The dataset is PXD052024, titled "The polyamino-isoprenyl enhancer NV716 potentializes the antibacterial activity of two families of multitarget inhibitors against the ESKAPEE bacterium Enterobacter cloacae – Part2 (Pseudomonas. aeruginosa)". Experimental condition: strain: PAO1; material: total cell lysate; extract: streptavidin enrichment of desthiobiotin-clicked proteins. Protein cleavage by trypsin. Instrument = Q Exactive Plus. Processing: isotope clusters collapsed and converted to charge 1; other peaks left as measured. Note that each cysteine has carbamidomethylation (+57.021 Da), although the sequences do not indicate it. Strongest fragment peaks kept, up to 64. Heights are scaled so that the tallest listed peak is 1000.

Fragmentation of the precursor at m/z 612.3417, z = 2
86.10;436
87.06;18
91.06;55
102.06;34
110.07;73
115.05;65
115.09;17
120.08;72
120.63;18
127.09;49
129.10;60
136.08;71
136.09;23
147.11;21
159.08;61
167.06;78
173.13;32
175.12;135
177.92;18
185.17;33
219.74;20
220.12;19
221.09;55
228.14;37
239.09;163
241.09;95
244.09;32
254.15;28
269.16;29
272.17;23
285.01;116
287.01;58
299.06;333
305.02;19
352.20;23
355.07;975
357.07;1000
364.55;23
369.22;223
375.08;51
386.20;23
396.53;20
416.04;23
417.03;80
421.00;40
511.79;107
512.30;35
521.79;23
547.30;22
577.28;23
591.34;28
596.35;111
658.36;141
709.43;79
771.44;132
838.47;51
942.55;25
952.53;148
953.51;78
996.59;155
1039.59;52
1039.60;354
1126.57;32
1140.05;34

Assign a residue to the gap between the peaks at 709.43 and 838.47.
The gap comes to 129.04. The residue that fits is glutamate (E), residue mass 129.04.

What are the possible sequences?
TGINEINLPPR (99%)

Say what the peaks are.
86.10 (immonium L/I), 87.06 (immonium N), 102.06 (immonium E), 159.08 (b2), 175.12 (y1), 254.15 (b3-18), 272.17 (b3), 352.20 (y3-17), 369.22 (y3), 386.20 (b4), 596.35 (y5), 709.43 (y6), 838.47 (y7), 952.53 (b9)

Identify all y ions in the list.
y1, y3, y5, y6 and y7.

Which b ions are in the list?
b2, b3, b4 and b9.